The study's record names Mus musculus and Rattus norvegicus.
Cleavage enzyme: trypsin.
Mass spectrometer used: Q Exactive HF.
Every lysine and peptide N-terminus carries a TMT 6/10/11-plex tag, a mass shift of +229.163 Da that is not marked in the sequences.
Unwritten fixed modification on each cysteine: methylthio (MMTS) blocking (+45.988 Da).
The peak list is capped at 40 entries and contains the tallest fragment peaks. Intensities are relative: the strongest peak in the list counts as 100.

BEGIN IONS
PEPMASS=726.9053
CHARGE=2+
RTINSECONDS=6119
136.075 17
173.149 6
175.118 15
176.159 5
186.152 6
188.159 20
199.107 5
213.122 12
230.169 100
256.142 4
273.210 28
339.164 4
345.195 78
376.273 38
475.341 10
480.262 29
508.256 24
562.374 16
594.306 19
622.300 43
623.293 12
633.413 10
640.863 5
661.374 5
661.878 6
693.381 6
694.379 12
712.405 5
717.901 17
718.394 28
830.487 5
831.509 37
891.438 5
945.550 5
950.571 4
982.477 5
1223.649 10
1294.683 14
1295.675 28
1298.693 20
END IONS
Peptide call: DYNPTASVK 99%
Mods: only the fixed ones
Precursor mass error: -4.5 ppm
Intensity explained: 67%
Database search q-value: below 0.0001
Observed mass: 1451.796 Da
Residues whose order the peaks leave open: P4-T5
Fragment annotation: intact tag = 230.169; b1 = 345.195; b3 = 622.300; y1 = 376.273; y6 = 831.509; a2 = 480.262; parent-NH3++ = 718.394; b2 = 508.256; a3 = 594.306; Imm-Y = 136.075; parent-H2O++ = 717.901; y3 = 562.374; y2 = 475.341; y4 = 633.413; b6 = 891.438; internal PT = 199.107; y7 = 945.550